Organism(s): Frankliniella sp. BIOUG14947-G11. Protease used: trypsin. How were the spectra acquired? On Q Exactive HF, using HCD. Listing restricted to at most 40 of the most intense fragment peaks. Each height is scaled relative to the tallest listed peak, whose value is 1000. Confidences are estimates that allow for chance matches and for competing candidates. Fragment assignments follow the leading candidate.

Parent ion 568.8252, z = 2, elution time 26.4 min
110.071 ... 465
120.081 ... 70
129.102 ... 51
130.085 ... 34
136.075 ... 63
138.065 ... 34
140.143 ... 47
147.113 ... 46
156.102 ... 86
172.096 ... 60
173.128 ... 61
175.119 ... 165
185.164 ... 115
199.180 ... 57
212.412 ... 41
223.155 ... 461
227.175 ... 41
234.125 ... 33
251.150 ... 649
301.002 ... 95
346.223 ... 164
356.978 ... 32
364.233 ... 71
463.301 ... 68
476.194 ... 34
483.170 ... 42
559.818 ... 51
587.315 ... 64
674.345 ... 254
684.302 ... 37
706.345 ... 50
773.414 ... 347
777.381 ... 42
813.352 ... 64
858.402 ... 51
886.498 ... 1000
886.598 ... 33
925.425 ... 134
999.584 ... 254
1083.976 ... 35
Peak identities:
y1: 175.119
y4: 587.315
y5: 674.345
y6: 773.414
y7: 886.498
y8: 999.584
b2: 251.150
b3: 364.233
b4: 463.301
b3-H2O: 346.223
a2: 223.155
prec-H2O++: 559.818
internal LL-CO: 199.180
internal LL: 227.175
imm H: 110.071
Peptide matches: {"HLLVSPK(+72.02)DR": 0.90}
Mods: lactylation on K7 | Molecular formula: C50H85N15O15 | Explained intensity: 75% | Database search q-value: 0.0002 | Observed mass: 1135.636 Da | Residues whose order the peaks leave open: P6-D8